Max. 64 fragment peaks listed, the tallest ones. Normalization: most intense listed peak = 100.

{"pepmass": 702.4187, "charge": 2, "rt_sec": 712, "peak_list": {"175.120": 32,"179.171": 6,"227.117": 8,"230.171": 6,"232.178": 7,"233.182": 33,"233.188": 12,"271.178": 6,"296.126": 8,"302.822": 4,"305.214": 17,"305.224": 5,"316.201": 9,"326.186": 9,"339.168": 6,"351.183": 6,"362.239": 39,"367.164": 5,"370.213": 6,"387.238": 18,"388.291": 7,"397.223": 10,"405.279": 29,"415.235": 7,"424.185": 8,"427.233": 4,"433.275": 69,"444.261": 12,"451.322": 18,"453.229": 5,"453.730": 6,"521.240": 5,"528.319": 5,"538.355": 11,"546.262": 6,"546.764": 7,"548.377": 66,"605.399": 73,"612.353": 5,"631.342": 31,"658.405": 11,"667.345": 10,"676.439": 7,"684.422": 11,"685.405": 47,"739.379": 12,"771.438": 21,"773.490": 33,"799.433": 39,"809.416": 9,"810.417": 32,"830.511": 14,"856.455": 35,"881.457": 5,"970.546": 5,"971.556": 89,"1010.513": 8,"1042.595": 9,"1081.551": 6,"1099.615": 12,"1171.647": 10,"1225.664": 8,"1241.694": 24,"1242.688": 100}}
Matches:
#1 [+304.2071]-GDPGPAGPK[+304.2071] (leaning)
#2 [+304.2071]-GDPGAPGPK[+304.2071] (doubtful)
These differ by one swap of neighbours.
Precursor neutral mass: 1402.823 Da
Labelled peaks under the best match: {"605.399": "y3", "548.377": "y2", "799.433": "b6", "362.239": "b1", "856.455": "b7", "773.490": "y5", "631.342": "b4", "771.438": "a6", "451.322": "y1", "305.214": "cleaved tag", "830.511": "y6", "1042.595": "y8", "676.439": "y4", "367.164": "int(DPGP)"}

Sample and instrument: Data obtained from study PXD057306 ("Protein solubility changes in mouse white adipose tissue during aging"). The sample was prepared from Mus musculus. The proteins underwent trypsin digestion. The peptide ions were fragmented by HCD; the mass spectrometer was Q Exactive HF.